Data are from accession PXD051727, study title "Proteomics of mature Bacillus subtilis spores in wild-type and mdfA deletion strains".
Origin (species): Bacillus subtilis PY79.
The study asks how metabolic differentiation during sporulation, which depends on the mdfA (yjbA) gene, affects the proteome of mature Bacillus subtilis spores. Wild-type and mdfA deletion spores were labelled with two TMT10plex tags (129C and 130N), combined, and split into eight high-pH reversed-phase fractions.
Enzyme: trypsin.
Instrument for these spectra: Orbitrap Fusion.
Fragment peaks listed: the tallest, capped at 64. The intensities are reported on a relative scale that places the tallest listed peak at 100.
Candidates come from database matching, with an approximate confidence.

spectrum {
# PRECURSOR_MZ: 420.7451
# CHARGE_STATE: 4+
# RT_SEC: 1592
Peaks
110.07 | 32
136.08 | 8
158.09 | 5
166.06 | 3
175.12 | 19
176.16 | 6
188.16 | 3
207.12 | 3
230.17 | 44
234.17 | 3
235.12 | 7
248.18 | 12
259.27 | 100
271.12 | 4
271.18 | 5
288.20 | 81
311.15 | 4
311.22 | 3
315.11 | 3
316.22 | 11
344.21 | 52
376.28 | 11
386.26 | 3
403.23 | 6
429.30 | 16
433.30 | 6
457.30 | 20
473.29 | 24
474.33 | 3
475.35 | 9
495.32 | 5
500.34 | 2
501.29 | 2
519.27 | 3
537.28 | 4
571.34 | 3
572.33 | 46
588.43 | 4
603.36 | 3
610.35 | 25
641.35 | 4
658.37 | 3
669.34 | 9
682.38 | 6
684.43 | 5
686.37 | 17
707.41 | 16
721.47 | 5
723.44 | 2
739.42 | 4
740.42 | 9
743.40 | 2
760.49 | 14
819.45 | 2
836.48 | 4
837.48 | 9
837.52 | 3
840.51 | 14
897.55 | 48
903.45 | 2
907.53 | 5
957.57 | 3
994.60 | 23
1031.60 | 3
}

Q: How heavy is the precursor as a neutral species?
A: Evaluating 4 × (m/z − 1.00728) gives 1678.951 Da.

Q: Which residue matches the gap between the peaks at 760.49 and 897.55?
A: The two peaks differ by 137.06; this matches histidine (H), residue mass 137.06.

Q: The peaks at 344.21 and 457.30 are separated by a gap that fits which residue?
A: Peak-to-peak difference 113.09; matches leucine or isoleucine (L/I), residue mass 113.08.

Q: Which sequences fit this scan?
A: {"(tmt)-NIDNPHK(tmt)DLR": 0.99}

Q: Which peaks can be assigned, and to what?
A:
m/z 110.07: imm H
m/z 158.09: y(1)-NH3
m/z 175.12: y(1)
m/z 207.12: internal PH-CO
m/z 230.17: intact tag
m/z 235.12: internal PH
m/z 271.18: y(2)-NH3
m/z 288.20: y(2)
m/z 316.22: a(1)
m/z 344.21: b(1)
m/z 403.23: y(3)
m/z 429.30: a(2)
m/z 457.30: b(2)
m/z 473.29: internal K(tmt)D
m/z 572.33: b(3)
m/z 610.35: internal HK(tmt)D
m/z 658.37: a(4)
m/z 669.34: b(4)-NH3
m/z 686.37: b(4)
m/z 707.41: internal PHK(tmt)D
m/z 723.44: internal HK(tmt)DL
m/z 760.49: y(4)
m/z 897.55: y(5)
m/z 903.45: b(6)-NH3
m/z 994.60: y(6)

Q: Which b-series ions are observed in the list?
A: b1, b2, b3 and b4.